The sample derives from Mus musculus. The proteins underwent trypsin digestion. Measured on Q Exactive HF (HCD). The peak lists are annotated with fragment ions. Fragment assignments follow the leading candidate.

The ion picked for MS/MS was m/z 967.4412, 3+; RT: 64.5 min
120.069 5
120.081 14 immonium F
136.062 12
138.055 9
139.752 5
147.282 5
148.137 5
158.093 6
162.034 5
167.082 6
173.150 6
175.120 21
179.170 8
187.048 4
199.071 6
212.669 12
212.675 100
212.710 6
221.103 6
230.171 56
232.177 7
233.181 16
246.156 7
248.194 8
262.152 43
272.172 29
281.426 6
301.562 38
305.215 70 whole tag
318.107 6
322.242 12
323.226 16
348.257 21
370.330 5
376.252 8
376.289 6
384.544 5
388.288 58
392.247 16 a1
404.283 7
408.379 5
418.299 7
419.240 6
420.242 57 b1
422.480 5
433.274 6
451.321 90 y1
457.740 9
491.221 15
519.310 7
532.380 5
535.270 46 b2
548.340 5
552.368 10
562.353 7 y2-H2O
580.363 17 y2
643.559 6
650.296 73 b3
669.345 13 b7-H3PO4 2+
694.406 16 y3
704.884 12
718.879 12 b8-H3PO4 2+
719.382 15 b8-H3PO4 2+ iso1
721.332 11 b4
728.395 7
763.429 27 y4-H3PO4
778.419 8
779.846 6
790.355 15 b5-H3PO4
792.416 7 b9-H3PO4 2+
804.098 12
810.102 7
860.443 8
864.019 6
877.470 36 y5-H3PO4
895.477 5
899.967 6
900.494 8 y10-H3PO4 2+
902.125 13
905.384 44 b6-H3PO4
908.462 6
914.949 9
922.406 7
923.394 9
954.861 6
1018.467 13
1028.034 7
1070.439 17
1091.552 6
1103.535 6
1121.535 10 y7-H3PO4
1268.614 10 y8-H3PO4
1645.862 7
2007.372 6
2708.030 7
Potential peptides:
1. [TMTpro]-DDDAS[Phospho]DK[TMTpro]VFEDNS[Phospho]NEK[TMTpro] [confident]
Modified residues: a TMTpro tag on the N-terminus, phosphorylation on S5, a TMTpro tag on K7, phosphorylation on S13 and a TMTpro tag on K16
Elemental formula: C97[13C]21H187N23[15N]6O50P2
Calculated monoisotopic mass: 2899.2983 Da
Mass error: +1.2 ppm
Bonds covered: 7 of 15
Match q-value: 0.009
Protein: 17S U2 SnRNP complex component HTATSF1 (Htatsf1, Q8BGC0)
Location: 693-708
Protein's organism: Mus musculus
Order not fixed by the main ion series: S5-S13